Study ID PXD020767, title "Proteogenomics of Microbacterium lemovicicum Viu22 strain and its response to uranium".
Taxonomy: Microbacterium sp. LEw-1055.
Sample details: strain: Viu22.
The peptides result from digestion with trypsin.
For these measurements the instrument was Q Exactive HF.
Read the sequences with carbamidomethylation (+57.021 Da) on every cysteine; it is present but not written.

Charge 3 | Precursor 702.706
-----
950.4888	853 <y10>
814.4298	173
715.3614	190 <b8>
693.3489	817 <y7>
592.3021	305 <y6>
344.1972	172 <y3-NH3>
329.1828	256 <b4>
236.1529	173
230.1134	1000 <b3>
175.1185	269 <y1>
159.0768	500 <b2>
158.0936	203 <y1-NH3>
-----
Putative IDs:
1. TGAVTDAVLSQLGSLTSGSVSR | 0.90
Chemical formula: C87H152N26O34
Calculated monoisotopic mass: 2105.0964 Da
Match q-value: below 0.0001
Neutral mass: 2105.096 Da